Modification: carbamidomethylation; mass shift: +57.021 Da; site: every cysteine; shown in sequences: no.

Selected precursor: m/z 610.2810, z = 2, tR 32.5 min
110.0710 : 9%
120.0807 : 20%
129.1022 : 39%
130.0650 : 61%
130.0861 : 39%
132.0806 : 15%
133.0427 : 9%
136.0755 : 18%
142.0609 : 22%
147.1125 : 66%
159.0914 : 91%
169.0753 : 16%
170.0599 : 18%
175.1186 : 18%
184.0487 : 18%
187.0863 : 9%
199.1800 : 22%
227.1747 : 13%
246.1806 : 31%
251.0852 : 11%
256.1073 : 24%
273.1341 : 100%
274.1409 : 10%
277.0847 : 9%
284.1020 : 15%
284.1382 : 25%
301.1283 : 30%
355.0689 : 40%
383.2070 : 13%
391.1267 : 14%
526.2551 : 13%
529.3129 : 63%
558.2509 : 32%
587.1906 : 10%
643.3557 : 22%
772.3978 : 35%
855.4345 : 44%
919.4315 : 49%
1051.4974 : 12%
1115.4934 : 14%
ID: NWM[Oxidation]ENPWVK (near certain)
Modified residues: oxidation on M3
Elemental formula: C56H78N14O15S
Calculated mass: 1218.5492 Da
Precursor mass error: -1.4 ppm
Intensity explained: 61%
Source protein: Ephrin type-B receptor 2 (EPHB2, P29323)
Taxon: Homo sapiens
Order taken from the database: N1-W2, P6-W7
Fragment assignments:
147.1125 → y1
246.1806 → y2
529.3129 → y4
643.3557 → y5
772.3978 → y6
919.4315 → y7
301.1283 → b2
129.1022 → y1-H2O
130.0861 → y1-NH3
855.4345 → y7-CH4SO
284.1020 → b2-NH3
273.1341 → a2
277.0847 → int M[Oxidation]E
284.1382 → int PW
383.2070 → int PWV
391.1267 → int M[Oxidation]EN
159.0914 → imm. W

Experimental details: The specimen is from Homo sapiens. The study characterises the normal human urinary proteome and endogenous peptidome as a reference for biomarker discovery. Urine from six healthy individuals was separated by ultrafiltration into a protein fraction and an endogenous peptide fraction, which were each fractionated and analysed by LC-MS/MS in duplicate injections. Method used for fragmentation: HCD.